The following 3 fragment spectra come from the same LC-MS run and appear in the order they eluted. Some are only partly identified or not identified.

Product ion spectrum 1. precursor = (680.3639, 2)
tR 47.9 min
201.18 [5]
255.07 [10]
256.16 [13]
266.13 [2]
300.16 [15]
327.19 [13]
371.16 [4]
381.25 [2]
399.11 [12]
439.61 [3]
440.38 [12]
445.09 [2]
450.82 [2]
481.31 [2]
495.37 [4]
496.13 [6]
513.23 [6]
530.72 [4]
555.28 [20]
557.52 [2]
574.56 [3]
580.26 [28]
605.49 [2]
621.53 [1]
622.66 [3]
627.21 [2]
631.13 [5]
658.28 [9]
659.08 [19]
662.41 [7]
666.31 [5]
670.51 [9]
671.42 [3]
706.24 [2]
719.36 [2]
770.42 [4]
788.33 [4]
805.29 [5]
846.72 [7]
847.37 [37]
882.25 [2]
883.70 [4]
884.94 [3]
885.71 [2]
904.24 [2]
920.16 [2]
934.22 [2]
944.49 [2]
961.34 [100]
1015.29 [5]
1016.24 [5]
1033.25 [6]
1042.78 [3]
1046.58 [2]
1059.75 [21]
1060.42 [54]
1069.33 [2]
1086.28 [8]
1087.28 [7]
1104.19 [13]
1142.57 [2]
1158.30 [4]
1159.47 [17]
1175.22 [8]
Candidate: no reliable match

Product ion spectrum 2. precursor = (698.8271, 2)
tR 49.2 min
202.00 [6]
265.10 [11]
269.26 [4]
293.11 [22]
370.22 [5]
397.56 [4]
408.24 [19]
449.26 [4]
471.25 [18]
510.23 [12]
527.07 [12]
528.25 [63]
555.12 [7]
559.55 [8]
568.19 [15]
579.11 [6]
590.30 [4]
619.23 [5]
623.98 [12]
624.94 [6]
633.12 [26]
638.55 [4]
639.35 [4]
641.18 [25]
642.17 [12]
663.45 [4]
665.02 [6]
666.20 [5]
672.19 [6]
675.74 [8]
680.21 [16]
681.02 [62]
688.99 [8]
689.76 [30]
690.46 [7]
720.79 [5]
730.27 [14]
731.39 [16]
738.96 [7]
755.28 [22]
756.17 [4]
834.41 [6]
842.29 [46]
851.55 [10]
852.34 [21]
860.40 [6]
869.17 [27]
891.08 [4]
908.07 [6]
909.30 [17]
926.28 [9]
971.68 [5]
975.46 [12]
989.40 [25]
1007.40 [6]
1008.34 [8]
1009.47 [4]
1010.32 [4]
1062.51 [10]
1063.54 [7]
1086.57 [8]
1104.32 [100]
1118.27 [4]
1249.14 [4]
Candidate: none found

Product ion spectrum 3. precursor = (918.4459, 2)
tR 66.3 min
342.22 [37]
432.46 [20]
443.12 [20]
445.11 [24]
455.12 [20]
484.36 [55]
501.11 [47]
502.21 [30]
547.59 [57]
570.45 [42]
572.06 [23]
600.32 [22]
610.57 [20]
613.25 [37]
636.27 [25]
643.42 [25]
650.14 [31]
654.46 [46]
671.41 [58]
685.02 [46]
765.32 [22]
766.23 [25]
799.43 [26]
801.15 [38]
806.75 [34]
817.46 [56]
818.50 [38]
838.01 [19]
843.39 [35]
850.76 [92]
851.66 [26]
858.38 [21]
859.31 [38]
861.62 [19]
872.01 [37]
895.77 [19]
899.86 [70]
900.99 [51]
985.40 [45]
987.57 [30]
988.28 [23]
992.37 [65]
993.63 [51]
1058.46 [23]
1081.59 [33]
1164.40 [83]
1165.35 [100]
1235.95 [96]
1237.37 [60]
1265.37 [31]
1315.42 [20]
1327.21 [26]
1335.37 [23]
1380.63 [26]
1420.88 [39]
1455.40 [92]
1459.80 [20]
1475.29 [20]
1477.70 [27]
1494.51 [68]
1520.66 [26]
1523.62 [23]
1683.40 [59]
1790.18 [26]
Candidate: no peptide assigned

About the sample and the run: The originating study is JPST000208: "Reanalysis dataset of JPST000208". Organism(s): Homo sapiens. Peptides were produced with trypsin as the protease. Instrument | LTQ Orbitrap Velos. Fragment m/z values are accurate only to about 0.5.